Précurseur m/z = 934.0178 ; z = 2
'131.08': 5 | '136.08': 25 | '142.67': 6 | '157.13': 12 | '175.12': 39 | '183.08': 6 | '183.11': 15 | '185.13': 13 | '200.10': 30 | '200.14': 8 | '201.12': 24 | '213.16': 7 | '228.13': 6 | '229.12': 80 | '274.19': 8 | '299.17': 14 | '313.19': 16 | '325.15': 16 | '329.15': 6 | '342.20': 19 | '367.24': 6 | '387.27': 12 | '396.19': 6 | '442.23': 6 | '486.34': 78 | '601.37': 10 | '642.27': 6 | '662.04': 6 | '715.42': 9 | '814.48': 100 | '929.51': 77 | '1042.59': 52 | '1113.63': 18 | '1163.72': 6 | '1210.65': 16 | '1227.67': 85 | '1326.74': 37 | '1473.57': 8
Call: VEIAQVNAIDVNDVLVR
Confidence: firm
Calculated mass: 1866.0211 Da; Error: -0.0 ppm; Explained intensity: 88%; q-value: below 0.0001; From protein: Probable manganese-dependent inorganic pyrophosphatase (ppaC, A0A0B6AIG3); Protein positions: 214-230; Species: Priestia megaterium
Fragment ions:
ion	m/z
y1	175.12
y2	274.19
y3	387.27
y4	486.34
y5	601.37
y6	715.42
y7	814.48
y8	929.51
y9	1042.59
y10	1113.63
y11	1227.67
y12	1326.74
b2	229.12
b3	342.20
y11-17	1210.65
a2	201.12
int. IA-28	157.13
int. IA	185.13
int. AQ	200.10
int. QV-28	200.14
int. VL	213.16
int. QV	228.13
int. AQV	299.17
int. IAQ	313.19
int. DVN	329.15
int. EIAQ	442.23

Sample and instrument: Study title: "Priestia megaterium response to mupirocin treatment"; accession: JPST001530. Sampled organism(s): Priestia megaterium NBRC 15308 = ATCC 14581. Proteomic analysis of Priestia megaterium cells on a Q Exactive mass spectrometer. Recorded for this sample: strain: NBRC 15308 (ATCC 14581). Peptides were generated by digestion with trypsin. The measurements were made on Q Exactive.